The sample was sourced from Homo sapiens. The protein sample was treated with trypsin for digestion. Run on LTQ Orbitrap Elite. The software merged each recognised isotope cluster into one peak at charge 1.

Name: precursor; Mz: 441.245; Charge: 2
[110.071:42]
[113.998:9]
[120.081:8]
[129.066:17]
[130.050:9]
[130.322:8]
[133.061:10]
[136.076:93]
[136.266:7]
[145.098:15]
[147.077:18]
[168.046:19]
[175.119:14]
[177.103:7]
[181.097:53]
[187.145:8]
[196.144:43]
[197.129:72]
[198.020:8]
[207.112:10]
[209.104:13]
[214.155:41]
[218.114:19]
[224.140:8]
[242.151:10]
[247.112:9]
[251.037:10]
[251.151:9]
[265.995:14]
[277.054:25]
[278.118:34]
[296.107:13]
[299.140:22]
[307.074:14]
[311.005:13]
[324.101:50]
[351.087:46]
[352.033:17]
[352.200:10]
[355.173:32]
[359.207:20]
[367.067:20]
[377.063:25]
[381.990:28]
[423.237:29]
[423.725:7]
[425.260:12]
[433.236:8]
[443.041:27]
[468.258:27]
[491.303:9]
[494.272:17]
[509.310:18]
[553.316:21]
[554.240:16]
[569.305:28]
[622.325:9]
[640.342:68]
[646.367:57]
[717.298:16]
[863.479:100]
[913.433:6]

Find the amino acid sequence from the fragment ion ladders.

The precursor at m/z 441.245, charge 2+, has a neutral mass of 880.475 Da.

The y ladder begins at 19.018 (water plus a proton) and is read from the C-terminus:
y1 147.077: +128.059 = Q
y2 218.114: +71.037 = A
y3 355.173: +137.059 = H
y4 468.258: +113.085 = L/I
y5 569.305: +101.047 = T
y6 640.342: +71.037 = A
Step from the last y ion to MH+: 241.14 = a gap (could be L/I + Q, in either order)

Result: (241.14 Da)ATLHAQ, incomplete where a mass is shown. Each L may be isoleucine.

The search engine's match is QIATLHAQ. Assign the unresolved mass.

Gap 241.14 -> QI (241.143)
Total: 880.477 Da calculated, 880.475 Da from the precursor.

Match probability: 99%
Fragment annotation: 640.342 (y6) | 646.367 (b6-18) | 110.071 (imm(H)) | 214.155 (a2) | 355.173 (y3) | 423.237 (int ATLH) | 569.305 (y5) | 468.258 (y4) | 359.207 (b7-18(2+)) | 218.114 (y2) | 509.310 (b5-18) | 147.077 (y1) | 129.066 (y1-18) | 242.151 (b2) | 352.200 (int TLH) | 130.050 (y1-17) | 224.140 (b2-18)